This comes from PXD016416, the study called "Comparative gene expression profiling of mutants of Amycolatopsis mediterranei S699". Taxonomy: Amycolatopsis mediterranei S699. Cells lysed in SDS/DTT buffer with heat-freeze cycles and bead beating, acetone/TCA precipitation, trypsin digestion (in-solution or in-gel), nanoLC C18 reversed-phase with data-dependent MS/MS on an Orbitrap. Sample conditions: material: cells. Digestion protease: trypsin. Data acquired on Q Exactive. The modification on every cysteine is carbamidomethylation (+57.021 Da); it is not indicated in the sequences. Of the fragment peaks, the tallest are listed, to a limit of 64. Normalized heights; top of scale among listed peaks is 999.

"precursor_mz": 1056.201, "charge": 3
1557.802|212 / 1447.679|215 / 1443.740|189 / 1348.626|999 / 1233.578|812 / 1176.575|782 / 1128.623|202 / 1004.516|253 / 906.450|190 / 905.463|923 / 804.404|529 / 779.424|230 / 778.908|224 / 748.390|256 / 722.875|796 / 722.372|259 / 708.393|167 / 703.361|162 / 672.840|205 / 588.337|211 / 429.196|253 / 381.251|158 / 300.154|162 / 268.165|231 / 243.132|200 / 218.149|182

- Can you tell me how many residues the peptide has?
  The peptide is 31 residues long.

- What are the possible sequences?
  1) LEGEPGTEHILPAVLYVDGGDVTTDADALAK 0.99

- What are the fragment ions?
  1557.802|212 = unassigned / 1447.679|215 = y15 / 1443.740|189 = b14 / 1348.626|999 = y14 / 1233.578|812 = y13 / 1176.575|782 = b11 / 1128.623|202 = unassigned / 1004.516|253 = y10 / 906.450|190 = unassigned / 905.463|923 = y9 / 804.404|529 = y8 / 779.424|230 = unassigned / 778.908|224 = b15²⁺ / 748.390|256 = unassigned / 722.875|796 = unassigned / 722.372|259 = b14²⁺ / 708.393|167 = unassigned / 703.361|162 = y7 / 672.840|205 = b13²⁺ / 588.337|211 = y6 / 429.196|253 = b4 / 381.251|158 = internal-LPAV / 300.154|162 = b3 / 268.165|231 = internal-PAV / 243.132|200 = b2 / 218.149|182 = y2